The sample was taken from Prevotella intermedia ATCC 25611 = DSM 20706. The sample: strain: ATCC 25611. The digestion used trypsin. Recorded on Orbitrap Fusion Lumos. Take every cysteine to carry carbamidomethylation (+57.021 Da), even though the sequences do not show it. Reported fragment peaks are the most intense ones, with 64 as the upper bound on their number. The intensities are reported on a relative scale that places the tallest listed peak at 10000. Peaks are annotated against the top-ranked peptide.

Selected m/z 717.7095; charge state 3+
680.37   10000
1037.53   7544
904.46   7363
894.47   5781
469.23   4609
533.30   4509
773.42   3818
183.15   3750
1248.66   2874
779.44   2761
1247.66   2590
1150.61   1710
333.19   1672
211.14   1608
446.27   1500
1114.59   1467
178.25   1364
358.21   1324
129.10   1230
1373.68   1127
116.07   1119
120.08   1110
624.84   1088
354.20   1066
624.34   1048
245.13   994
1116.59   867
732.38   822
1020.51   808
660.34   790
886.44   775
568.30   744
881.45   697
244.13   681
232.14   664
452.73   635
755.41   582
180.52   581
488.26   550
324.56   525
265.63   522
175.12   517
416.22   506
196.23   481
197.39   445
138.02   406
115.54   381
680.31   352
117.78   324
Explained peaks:
175.12 y1 +R
333.19 y3 +AS
446.27 y4 +L
680.37 y6 +AY
1248.66 y12
624.84 y12 2+
886.44 b8-NH3
Interpretation: KEACTLTVPAGSKQAYLASR
Probability: 90%
Alternative assignments: none
PTMs: only the fixed ones; Formula: C92H155N27O30S; Calculated mass: 2150.1154 Da; Bond coverage: 5 of 19; Protein's organism: Prevotella intermedia; Residues whose order the peaks leave open: K1-V8, P9-Q14, A15-Y16, A18-S19
Likely also present: ATDKPFLM(+15.99)PIEDVFSITGR, 3+, precursor 718.37. Ions: y2 232.14, y5 533.30, b6 660.34, b7 773.42, y7 779.44, y8 894.47